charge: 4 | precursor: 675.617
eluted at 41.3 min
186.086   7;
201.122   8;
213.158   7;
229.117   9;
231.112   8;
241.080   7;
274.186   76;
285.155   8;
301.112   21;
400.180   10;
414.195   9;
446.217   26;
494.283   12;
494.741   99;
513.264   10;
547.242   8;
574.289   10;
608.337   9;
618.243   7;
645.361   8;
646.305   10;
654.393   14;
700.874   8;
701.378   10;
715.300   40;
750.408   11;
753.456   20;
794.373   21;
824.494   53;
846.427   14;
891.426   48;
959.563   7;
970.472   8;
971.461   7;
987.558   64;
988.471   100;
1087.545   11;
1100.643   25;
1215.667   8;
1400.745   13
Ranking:
1. VVLRGEVAYIDGQVLVPPGYGQDVR (prob. 0.99)
Mods: none
Elemental formula: C122H195N33O36
Theoretical neutral mass: 2698.4442 Da
Matched intensity: 87%
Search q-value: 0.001
Protein match: Multifunctional protein CAD (CAD, P27708)
Location: 1786-1810
Fragment ions: 186.09 [int GQ], 201.12 [int EV-CO], 213.16 [int VL], 229.12 [int EV], 274.19 [y2], 285.16 [int GQV], 301.11 [int DGQ], 400.18 [int DGQV], 414.20 [int IDGQ], 446.22 [y8^2], 494.28 [b9^2], 494.74 [y9^2], 574.29 [y5], 608.34 [b11^2], 654.39 [b6], 700.87 [b13^2], 701.38 [b13^2 isotope], 750.41 [b14^2], 753.46 [b7], 794.37 [y7], 824.49 [b8], 891.43 [y8], 959.56 [a9], 970.47 [y9-H2O], 971.46 [y9-NH3], 987.56 [b9], 988.47 [y9], 1087.55 [y10], 1100.64 [b10], 1215.67 [b11], 1400.75 [b13]

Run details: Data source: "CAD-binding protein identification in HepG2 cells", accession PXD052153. The sample material stems from Homo sapiens. Recorded for this sample: strain: HepG2; material: cell lysate; genotype: stable expression of FLAG-tagged CAD; treatment: pull-down with bait FLAG-CAD; extract: anti-FLAG M2 affinity purification, on-bead tryptic digest. The protease used was trypsin. The peptide ions were fragmented by HCD; the mass spectrometer was Q Exactive.